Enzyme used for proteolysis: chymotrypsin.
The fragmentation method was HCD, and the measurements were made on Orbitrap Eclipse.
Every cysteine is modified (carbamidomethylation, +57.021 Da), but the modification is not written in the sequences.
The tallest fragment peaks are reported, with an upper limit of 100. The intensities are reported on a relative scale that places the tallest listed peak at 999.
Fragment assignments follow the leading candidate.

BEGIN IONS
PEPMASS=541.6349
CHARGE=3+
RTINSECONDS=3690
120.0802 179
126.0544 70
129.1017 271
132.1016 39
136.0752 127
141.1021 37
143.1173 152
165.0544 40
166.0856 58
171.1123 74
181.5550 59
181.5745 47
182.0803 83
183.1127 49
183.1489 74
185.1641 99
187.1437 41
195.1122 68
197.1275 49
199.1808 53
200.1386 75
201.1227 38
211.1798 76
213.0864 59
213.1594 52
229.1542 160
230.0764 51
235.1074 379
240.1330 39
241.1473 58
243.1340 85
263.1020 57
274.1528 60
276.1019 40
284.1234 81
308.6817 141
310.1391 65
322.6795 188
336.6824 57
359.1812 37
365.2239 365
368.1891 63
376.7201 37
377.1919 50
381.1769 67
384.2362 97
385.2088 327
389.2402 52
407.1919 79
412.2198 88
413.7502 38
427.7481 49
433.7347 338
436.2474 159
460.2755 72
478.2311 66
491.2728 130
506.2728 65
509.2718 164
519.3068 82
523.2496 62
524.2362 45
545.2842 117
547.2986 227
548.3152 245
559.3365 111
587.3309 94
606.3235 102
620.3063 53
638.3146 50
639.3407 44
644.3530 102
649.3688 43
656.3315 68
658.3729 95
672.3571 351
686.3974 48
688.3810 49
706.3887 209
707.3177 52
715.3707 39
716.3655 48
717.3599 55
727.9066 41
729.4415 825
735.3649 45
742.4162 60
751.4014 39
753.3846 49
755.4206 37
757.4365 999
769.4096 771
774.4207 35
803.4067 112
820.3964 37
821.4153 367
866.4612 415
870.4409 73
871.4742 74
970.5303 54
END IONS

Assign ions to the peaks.
y1 = 132.10, imm Y = 136.08, a2 = 143.12, b2 = 171.11, a3 = 200.14, y2-H2O = 243.13, b5++ = 274.15, internal PDA = 284.12, internal PPD = 310.14, b6++ = 322.68, y6++ = 336.68, internal GRY = 377.19, internal PPDA = 381.18, b4 = 384.24, y7++ = 385.21, y3 = 389.24, internal PPPD = 407.19, internal PDAK = 412.22, b8++ = 427.75, y8++ = 433.73, y4 = 460.28, internal PPPDA = 478.23, internal PPDAK = 509.27, a5 = 519.31, b5 = 547.30, internal PPPDAK = 606.32, internal PPDAKE = 638.31, b6 = 644.35, y6 = 672.36, a7 = 729.44, y7-H2O = 751.40, b7 = 757.44, y7 = 769.41, y8 = 866.46

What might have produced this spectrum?
AVGRYPIPPPDAKEL [0.99]

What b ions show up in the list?
b2, b4, b5, b6, b7 and b8.